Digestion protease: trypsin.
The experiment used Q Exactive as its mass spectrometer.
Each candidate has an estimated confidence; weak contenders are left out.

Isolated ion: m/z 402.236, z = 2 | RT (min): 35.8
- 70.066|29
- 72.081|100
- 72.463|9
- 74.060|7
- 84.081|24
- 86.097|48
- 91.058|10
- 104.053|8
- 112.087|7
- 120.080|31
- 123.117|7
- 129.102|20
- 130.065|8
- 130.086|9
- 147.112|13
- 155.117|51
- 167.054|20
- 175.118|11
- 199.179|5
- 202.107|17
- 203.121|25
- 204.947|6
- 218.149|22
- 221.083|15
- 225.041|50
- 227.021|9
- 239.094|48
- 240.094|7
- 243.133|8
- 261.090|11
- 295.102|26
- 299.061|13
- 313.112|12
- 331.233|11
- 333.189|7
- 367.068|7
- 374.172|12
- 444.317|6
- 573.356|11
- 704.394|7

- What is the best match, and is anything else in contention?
  VMELLAK (prob. 99%)

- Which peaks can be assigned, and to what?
  immonium V = 72.081; immonium K-NH3 = 84.081; immonium L/I = 86.097; immonium M = 104.053; y1-H2O = 129.102; y1-NH3 = 130.086; y1 = 147.112; a2 = 203.121; y2 = 218.149; y3 = 331.233; internal MEL = 374.172; y4 = 444.317; y5 = 573.356; y6 = 704.394

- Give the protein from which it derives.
  Putative Response regulator (NITMOv2_1850, A0A0K2GBE2), residues 115 to 121.

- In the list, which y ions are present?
  y1, y2, y3, y4, y5 and y6.

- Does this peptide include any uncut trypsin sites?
  None present.

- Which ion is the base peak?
  What appears at m/z 72.081 is immonium V, namely the immonium ion of valine.